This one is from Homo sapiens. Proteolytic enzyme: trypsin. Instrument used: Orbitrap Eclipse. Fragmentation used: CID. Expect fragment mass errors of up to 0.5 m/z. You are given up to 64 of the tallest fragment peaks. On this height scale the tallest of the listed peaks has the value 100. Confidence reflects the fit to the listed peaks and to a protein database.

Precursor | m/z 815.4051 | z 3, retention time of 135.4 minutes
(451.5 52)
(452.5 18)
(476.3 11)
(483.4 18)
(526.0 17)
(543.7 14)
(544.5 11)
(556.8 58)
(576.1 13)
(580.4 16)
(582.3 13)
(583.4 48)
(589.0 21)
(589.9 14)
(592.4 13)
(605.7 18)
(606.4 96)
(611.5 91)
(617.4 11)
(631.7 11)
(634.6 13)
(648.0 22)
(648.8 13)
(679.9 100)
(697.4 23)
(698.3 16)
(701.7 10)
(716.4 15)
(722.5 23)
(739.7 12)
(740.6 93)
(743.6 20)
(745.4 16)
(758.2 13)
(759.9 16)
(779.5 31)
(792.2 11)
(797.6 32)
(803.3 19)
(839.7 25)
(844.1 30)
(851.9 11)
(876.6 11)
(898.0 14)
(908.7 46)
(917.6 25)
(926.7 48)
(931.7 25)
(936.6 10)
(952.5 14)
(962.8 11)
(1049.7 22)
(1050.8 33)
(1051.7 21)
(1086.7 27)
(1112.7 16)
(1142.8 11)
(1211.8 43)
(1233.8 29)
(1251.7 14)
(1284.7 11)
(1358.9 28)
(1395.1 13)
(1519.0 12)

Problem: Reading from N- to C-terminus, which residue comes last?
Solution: It is lysine (K).

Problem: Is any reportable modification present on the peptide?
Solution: Yes, the peptide is modified: a TMTpro tag on the N-terminus, oxidation on M7, carbamidomethylation on C10, carbamidomethylation on C14 and a TMTpro tag on K15.

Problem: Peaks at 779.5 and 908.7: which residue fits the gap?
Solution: A residue mass of 129.0, that of glutamate (E), matches the observed gap of 129.2.

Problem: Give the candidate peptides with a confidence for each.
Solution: (+304.21)-FMPVEGM(+15.99)VFC(+57.02)SVEC(+57.02)K(+304.21)
Certainty: 95%

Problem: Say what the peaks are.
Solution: y1 451.5, b7++ 556.8, b2 583.4, b8++ 606.4, y2 611.5, y7++ 617.4, b9++ 679.9, y3 740.6, b4 779.5, y4 839.7, b12-H2O++ 844.1, b5 908.7, b13++ 917.6, y5 926.7, y13++ 931.7, y6 1086.7, b7 1112.7, b8 1211.8, y7 1233.8, b9 1358.9